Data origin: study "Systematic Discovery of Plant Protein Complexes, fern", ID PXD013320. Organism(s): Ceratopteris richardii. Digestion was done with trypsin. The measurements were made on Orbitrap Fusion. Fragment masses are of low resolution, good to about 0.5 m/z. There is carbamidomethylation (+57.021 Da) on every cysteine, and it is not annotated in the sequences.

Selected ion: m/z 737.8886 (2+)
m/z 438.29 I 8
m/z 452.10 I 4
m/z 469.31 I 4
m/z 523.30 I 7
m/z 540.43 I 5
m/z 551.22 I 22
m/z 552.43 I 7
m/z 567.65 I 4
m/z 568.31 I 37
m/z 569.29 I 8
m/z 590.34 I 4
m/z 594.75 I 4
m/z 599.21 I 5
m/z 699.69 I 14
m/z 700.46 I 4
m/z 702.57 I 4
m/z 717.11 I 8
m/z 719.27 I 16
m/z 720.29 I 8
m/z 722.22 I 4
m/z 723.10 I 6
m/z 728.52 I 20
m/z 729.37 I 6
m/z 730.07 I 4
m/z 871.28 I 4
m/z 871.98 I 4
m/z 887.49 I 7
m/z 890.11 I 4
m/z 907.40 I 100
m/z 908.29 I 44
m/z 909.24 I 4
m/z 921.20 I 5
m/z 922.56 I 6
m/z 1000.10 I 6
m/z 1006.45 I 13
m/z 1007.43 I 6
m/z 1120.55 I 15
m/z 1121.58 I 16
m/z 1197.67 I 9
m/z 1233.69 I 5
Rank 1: AGIINVPAWYDAGK
How sure: 90%
Modifications: none | Monoisotopic mass: 1473.7616 Da | Matched intensity: 70% | Cleavages seen: 6 of 13 | Species: Ceratopteris richardii | Precursor neutral mass: 1473.763 Da
What each peak is:
| m/z | ion |
|---|---|
| 907.40 | y8 |
| 1006.45 | y9 |
| 1120.55 | y10 |
| 1233.69 | y11 |
| 702.57 | y13^2 |
| 469.31 | b5 |
| 568.31 | b6 |
| 922.56 | b9 |
| 722.22 | y6-NH3 |
| 452.10 | b5-NH3 |
| 551.22 | b6-NH3 |
| 719.27 | b8-NH3 |
| 540.43 | a6 |
| 728.52 | prec-H2O^2 |
| 569.29 | b6 13C |
| 720.29 | b8-NH3 13C |
| 908.29 | y8 13C |
| 1007.43 | y9 13C |